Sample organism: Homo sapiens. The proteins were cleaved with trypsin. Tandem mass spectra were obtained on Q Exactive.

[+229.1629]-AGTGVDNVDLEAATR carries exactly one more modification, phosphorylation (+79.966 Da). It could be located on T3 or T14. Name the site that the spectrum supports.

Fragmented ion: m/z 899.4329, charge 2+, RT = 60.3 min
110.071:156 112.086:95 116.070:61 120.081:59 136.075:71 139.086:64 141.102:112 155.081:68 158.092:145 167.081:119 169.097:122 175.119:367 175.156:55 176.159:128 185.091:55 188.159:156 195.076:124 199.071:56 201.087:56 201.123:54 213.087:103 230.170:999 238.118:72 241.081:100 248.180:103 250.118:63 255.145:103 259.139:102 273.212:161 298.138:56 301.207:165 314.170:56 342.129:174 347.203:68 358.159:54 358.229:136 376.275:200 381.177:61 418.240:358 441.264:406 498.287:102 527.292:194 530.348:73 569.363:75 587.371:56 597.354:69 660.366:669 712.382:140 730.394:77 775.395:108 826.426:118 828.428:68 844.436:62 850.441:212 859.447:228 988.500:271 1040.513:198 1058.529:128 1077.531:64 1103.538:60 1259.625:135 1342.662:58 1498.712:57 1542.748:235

The ion evidence from y4 at 418.240, y6 at 660.366 and y9 at 988.500 matches a modified T3 and not a modification on T14. So it is T3: [+229.1629]-AGT[+79.9663]GVDNVDLEAATR.

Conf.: 99%
Peak labels:
112.09,imm(R-17)
158.09,y1-17
175.12,y1
201.09,internal-EA
230.17,cleaved tag
259.14,y2-17
273.21,a1
301.21,b1
314.17,internal-LEA
347.20,y3
358.16,internal-DLE
358.23,b2
418.24,y4
441.26,b3-98
498.29,b4-98
597.35,b5-98
660.37,y6
712.38,b6-98
775.40,y7
826.43,b7-98
850.44,parent-98^2+
988.50,y9
1040.51,b9-98
1103.54,y10
1259.63,y12
1342.66,y13-98